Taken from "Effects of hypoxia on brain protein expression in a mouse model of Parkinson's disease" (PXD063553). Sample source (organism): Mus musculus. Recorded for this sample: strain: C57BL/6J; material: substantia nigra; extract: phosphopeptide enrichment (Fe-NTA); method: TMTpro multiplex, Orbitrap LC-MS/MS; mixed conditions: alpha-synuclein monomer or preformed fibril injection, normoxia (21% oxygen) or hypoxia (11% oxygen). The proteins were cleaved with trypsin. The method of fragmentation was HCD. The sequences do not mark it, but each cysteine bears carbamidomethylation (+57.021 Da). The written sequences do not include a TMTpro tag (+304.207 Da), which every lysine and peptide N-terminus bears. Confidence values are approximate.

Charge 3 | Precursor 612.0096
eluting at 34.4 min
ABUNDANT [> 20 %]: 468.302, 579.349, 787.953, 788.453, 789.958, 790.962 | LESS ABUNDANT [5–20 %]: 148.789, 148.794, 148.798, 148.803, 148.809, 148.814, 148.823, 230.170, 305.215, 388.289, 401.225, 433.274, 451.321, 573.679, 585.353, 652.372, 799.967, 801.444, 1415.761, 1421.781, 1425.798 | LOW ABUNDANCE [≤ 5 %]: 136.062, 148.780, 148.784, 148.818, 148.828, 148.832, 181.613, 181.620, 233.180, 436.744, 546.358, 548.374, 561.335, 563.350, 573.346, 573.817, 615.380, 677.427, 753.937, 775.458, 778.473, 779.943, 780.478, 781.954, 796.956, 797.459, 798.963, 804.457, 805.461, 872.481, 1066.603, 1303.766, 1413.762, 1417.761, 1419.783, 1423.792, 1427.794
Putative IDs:
  QLS[+79.9663]ADAAVSRK - 99%
Modified residues: phosphorylation on S3 | Formula: C63[13C]14H135N18[15N]4O26P | Monoisotopic mass: 1833.0007 Da | Precursor error: +3.4 ppm | Species: Mus musculus
Fragment assignments:
  305.215 whole tag
  433.274 b(1)
  451.321 y(1)
  468.302 y(6)^2+
  546.358 b(2)
  561.335 y(8)^2+
  579.349 p-H3PO4^3+
  615.380 b(3)-H3PO4
  677.427 y(3)-NH3
  801.444 b(5)-H3PO4
  872.481 b(6)-H3PO4
  1303.766 y(10)-H3PO4